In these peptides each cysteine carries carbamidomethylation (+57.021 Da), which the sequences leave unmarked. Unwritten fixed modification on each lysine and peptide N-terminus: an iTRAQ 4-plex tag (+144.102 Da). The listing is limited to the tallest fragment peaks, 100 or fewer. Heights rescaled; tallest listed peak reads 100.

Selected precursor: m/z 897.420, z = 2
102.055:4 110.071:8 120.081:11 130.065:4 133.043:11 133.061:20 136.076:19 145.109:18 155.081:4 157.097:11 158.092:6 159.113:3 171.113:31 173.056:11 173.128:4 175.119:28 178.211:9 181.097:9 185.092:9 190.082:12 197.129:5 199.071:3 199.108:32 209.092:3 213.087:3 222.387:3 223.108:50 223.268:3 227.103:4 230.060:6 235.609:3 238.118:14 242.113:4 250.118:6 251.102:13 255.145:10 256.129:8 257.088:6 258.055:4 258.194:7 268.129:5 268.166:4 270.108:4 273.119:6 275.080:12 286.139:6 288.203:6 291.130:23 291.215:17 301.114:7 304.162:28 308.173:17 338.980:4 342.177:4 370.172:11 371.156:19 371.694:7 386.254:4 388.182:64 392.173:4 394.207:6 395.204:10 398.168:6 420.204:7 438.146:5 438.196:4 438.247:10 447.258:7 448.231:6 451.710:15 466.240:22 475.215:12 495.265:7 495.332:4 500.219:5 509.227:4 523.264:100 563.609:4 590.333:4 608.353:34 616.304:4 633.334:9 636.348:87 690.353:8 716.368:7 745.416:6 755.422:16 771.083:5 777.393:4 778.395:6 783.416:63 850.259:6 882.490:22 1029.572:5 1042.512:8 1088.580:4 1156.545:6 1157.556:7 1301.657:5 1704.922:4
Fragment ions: imm. F = 120.081; imm. C(cam) = 133.043; y_1+ = 133.061; imm. Y = 136.076; tag ion = 145.109; internal SP-CO = 157.097; internal GL = 171.113; y_2-NH3+ = 173.056; internal PT-H2O = 181.097; internal SP = 185.092; y_2+ = 190.082; internal PT = 199.108; internal YS-CO = 223.108; internal PTG-H2O = 238.118; internal YS = 251.102; internal PTG = 256.129; internal SPT-H2O = 268.129; y_3-H2O+ = 273.119; internal CN = 275.080; internal SPT = 286.139; y_3+ = 291.130; b_1+ = 308.173; y_4-H2O+ = 370.172; y_4-NH3+ = 371.156; y_4+ = 388.182; b_2+ = 395.204; internal CNY = 438.146; a_3+ = 438.247; b_3-H2O+ = 448.231; b_3+ = 466.240; y_5+ = 475.215; a_4+ = 495.265; b_4+ = 523.264; a_5+ = 608.353; b_5+ = 636.348; a_6+ = 755.422; b_6+ = 783.416; b_7+ = 882.490; b_8+ = 1042.512
Putative peptide: YSAGLFVCNYSPTGN 0.99
Mods: only the fixed ones
Elemental formula: C77[13C]3H116N19[15N]O25S
Bond coverage: 13 of 14
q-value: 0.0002
Source protein: GLI pathogenesis-related 1 like 3 (Glipr1l3, A0A1W2P7V2)
Protein's organism: Mus musculus
Measured neutral mass: 1792.825 Da

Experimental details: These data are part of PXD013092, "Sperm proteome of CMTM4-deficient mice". organism=Mus musculus. Sample details: material: sperm; itraq mix: Cmtm4 knockout and wild type. Proteins were digested with trypsin. Note that the instrument was Q Exactive.